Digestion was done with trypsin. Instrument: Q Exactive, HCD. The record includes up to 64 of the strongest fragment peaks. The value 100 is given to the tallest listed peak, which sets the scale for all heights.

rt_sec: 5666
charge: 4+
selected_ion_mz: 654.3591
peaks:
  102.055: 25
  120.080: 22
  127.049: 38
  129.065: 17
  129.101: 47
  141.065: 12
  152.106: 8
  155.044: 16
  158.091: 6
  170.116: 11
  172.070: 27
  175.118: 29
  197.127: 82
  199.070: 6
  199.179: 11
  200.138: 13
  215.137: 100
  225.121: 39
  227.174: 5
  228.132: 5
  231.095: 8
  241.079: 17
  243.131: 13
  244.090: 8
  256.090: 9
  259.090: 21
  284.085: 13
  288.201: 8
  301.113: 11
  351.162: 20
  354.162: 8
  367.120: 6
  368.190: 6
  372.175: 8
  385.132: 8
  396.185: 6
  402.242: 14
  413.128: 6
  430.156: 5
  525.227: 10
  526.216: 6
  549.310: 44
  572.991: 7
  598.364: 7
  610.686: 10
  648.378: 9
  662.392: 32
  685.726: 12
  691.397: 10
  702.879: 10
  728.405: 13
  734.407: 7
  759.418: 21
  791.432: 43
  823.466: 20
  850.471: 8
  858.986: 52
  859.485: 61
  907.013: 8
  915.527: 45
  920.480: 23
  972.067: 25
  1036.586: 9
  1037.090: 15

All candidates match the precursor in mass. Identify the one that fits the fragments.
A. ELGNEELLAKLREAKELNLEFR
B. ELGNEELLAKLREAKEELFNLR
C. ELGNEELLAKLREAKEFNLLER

Answer: B
The b and y ion matches total 17 for A, 20 for B and 17 for C.

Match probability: 99%
Peaks accounted for: {"102.055": "a1", "120.080": "imm F", "158.091": "y1-NH3", "172.070": "int. GN", "175.118": "y1", "199.179": "int. LL-CO", "200.138": "int. AK", "215.137": "a2", "225.121": "b2-H2O", "227.174": "int. LL", "228.132": "int. NL", "231.095": "int. EE-CO", "241.079": "int. EE-H2O", "243.131": "b2", "244.090": "int. NE", "259.090": "int. EE", "288.201": "y2", "301.113": "int. GNE", "354.162": "int. EEL-H2O", "372.175": "int. EEL", "396.185": "b4-H2O", "402.242": "y3", "430.156": "int. GNEE", "525.227": "b5-H2O", "526.216": "b5-NH3", "549.310": "y4", "572.991": "y14^3", "610.686": "y15^3", "648.378": "y16^3", "662.392": "y5", "691.397": "y17^3", "702.879": "y11^2", "734.407": "y18^3", "759.418": "y12^2", "791.432": "y6", "823.466": "y13^2", "850.471": "y14-NH3^2", "858.986": "y14^2", "859.485": "y14^2 M+1", "907.013": "y15-NH3^2", "915.527": "y15^2", "920.480": "y7", "972.067": "y16^2", "1036.586": "y17^2", "1037.090": "y17^2 M+1"}